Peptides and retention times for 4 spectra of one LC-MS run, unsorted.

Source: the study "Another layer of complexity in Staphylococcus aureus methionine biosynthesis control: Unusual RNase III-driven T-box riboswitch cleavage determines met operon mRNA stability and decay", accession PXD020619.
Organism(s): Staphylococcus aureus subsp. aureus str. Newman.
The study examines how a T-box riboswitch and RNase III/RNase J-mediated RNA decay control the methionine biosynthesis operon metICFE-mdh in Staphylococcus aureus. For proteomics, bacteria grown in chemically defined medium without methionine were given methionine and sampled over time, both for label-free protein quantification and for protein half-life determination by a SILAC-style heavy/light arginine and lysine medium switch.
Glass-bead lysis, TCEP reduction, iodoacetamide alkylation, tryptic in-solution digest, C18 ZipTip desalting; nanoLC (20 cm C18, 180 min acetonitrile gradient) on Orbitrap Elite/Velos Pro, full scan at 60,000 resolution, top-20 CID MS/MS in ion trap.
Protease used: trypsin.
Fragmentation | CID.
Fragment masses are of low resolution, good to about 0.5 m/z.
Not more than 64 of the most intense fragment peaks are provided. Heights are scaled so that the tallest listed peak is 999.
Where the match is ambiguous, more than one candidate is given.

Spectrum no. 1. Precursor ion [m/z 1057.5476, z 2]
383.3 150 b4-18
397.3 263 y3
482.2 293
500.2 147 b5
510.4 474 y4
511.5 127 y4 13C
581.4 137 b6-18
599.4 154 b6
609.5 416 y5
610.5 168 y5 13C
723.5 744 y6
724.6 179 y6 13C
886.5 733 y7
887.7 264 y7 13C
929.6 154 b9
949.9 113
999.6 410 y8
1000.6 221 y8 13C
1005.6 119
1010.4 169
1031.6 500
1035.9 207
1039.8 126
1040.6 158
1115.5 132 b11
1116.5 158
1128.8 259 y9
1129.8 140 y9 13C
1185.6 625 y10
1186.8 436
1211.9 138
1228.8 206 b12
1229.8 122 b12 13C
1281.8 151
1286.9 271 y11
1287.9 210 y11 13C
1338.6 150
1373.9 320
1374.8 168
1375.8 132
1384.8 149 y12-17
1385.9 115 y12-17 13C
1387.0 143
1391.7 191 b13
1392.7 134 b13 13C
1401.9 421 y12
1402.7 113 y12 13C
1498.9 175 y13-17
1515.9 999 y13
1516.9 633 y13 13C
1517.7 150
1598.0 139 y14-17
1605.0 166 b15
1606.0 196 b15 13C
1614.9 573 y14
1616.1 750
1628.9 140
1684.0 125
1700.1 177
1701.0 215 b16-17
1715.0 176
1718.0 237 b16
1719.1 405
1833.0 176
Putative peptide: ADITVVNDTGELYNVINQK[+8.0142]
Estimated confidence: confident, 99%
RT: 118.0 min

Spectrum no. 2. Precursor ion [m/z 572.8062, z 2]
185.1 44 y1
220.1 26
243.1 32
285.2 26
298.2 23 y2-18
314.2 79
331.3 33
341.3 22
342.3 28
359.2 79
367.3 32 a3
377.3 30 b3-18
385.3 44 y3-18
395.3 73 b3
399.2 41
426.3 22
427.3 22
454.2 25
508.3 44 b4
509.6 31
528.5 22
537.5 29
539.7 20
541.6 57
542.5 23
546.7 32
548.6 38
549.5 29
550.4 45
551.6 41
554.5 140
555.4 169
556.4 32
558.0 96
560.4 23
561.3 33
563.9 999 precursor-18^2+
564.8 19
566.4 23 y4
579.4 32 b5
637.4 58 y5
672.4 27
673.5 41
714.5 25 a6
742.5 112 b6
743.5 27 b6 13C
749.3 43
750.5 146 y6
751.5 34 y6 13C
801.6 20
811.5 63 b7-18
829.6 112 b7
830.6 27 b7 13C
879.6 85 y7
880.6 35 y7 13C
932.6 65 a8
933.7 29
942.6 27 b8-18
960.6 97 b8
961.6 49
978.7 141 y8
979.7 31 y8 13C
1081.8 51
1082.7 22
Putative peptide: R[+10.0083]VEIAYSMR[+10.0083]
Estimated confidence: confident, 99%
RT: 50.0 min

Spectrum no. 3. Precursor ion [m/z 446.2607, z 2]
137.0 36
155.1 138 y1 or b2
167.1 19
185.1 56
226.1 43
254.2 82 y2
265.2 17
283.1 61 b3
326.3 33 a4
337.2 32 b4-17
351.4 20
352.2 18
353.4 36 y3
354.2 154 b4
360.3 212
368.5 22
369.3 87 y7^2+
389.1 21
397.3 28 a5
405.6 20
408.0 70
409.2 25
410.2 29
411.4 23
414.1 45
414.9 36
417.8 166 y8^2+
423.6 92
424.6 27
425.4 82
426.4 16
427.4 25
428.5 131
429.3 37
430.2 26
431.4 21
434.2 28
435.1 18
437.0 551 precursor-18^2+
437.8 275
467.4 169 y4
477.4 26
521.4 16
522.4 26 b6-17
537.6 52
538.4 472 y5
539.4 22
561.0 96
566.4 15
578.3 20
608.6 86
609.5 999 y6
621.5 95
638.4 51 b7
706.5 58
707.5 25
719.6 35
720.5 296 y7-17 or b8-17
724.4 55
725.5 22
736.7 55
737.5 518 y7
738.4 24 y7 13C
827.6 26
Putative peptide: GPQAANVVK[+8.0142]
Estimated confidence: confident, 99%
RT: 23.0 min

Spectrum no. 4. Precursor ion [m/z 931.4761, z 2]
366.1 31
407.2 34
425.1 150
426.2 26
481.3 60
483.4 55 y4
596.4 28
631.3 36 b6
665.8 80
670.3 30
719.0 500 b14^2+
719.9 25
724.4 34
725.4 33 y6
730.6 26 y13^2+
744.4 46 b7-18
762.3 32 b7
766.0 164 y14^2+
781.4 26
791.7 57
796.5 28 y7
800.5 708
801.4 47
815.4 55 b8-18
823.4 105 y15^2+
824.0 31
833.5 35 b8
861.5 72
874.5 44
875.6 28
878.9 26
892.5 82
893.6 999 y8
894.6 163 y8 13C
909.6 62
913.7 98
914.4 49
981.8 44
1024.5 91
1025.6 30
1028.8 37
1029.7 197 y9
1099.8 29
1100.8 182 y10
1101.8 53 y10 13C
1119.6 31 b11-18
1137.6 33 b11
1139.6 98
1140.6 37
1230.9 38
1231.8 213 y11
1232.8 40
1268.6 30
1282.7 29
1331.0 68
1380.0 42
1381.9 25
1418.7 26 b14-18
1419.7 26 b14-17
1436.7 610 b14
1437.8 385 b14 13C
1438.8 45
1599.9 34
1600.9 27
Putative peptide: TDDAEVMAK[+8.0142]PAIEGIQR[+10.0083]
Estimated confidence: confident, 99%
RT: 73.9 min